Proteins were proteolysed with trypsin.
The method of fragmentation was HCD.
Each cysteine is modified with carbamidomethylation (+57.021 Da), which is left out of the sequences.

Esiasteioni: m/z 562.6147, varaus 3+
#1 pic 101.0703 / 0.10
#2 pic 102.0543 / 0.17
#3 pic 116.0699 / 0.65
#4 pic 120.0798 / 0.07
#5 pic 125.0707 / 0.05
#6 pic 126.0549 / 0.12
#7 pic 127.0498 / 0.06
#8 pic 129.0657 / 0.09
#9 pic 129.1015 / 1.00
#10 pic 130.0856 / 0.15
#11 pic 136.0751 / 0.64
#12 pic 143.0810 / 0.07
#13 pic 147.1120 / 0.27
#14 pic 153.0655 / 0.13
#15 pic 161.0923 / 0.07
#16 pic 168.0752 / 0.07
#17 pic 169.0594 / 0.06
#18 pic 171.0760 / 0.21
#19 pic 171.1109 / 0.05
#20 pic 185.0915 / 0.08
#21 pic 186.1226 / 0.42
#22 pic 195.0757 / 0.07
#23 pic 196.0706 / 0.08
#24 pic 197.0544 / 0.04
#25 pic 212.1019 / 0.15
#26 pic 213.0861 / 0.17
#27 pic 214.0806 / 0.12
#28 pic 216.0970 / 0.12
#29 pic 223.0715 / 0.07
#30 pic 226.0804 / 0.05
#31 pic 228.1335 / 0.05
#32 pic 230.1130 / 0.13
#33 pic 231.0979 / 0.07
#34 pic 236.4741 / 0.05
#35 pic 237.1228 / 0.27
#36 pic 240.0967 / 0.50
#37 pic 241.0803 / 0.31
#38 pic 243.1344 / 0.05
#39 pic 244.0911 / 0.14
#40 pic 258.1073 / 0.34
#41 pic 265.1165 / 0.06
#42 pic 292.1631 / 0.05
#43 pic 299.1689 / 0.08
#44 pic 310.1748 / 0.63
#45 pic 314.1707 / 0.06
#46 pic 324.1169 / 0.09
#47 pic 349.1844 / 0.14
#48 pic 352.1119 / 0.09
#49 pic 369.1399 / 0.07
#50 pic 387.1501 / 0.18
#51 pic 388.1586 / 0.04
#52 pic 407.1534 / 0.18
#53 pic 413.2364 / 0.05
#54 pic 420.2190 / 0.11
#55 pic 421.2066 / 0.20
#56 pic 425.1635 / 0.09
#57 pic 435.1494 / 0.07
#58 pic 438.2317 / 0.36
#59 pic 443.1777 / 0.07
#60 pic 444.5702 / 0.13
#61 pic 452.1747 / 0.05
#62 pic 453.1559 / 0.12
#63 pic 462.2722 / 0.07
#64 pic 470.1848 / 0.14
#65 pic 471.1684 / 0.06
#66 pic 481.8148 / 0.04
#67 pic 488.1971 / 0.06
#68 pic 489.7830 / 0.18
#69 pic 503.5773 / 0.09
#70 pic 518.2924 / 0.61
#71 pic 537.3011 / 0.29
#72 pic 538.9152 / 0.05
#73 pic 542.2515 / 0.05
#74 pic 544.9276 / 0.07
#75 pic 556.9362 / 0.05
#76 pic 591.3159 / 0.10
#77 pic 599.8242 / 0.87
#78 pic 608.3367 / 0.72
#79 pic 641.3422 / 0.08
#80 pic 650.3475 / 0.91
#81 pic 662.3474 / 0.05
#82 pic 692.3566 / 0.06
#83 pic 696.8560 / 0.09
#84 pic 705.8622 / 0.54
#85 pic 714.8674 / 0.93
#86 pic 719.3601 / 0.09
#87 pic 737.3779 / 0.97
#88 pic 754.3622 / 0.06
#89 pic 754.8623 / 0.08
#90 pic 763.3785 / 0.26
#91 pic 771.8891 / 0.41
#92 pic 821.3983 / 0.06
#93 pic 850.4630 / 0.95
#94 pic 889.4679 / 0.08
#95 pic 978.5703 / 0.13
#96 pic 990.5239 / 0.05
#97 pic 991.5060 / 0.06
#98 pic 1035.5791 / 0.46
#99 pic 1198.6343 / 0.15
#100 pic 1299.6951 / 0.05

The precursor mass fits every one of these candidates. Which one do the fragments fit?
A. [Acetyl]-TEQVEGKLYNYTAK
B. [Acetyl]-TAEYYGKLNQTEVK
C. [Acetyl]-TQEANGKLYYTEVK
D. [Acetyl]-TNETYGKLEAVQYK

Which one? D, [Acetyl]-TNETYGKLEAVQYK. Looking at matched b and y ions, we get 2 for A, 2 for B, 2 for C and 19 for D.

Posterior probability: 0.99
Assigned peaks: 147.1120 y1 +K, 310.1748 y2 +Y, 438.2317 y3 +Q, 537.3011 y4 +V, 608.3367 y5 +A, 737.3779 y6 +E, 850.4630 y7 +L, 489.7830 y8^2 +K, 1035.5791 y9 +G, 518.2924 y9^2, 1198.6343 y10 +Y, 599.8242 y10^2, 1299.6951 y11 +T, 650.3475 y11^2, 714.8674 y12^2 +E, 771.8891 y13^2 +N, 258.1073 b2 +[Acetyl]-TN, 387.1501 b3 +E, 488.1971 b4 +T, 129.1015 y1-H2O, 130.0856 y1-NH3, 292.1631 y2-H2O, 420.2190 y3-H2O, 421.2066 y3-NH3, 591.3159 y5-NH3, 641.3422 y11-H2O^2, 705.8622 y12-H2O^2, 763.3785 y13-NH3^2, 240.0967 b2-H2O, 241.0803 b2-NH3, 369.1399 b3-H2O, 470.1848 b4-H2O, 471.1684 b4-NH3, 116.0699 a1, 230.1130 a2, 556.9362 precursor-NH3^3, 171.1109 int. AV, 186.1226 int. GK, 213.0861 int. ET-H2O, 216.0970 int. NE-CO, 226.0804 int. NE-H2O, 228.1335 int. VQ, 231.0979 int. ET, 237.1228 int. TY-CO, 243.1344 int. LE, 244.0911 int. NE, 265.1165 int. TY, 299.1689 int. AVQ, 314.1707 int. LEA, 349.1844 int. YGK, 413.2364 int. LEAV, 462.2722 int. YGKL, 101.0703 Q immonium, 102.0543 E immonium, 136.0751 Y immonium